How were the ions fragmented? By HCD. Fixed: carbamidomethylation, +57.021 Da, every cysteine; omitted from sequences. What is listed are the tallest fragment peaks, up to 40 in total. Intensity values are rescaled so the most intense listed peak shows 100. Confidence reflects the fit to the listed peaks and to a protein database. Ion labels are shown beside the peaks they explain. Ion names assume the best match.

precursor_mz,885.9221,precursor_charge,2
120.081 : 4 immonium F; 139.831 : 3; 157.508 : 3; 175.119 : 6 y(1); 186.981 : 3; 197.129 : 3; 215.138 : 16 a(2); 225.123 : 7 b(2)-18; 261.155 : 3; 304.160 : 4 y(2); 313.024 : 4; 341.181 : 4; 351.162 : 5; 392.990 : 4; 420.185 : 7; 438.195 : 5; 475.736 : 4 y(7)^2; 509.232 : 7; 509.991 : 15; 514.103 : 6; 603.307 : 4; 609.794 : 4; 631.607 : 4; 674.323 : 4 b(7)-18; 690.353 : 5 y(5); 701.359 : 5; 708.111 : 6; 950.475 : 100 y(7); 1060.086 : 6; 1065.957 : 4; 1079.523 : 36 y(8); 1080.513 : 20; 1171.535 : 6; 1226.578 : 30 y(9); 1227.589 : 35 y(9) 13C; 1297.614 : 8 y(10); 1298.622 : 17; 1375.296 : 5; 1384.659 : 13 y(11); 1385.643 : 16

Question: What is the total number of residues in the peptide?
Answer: 15 amino acid residues.

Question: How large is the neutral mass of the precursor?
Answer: With 1.00728 as the proton mass, (m/z − 1.00728) × 2 = 1769.830 Da.

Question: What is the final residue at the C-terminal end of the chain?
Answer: Arginine, written R.

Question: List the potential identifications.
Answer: ELGSSAFEPYSWLER (0.99)

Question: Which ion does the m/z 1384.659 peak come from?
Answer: Ion: y(11). m/z: 1384.659. Corresponds to the last 11 residues (SAFEPYSWLER), charge 1+.

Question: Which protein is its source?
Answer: Ventral anterior homeobox 2 (VAX2, Q9UIW0), residues 263 to 277.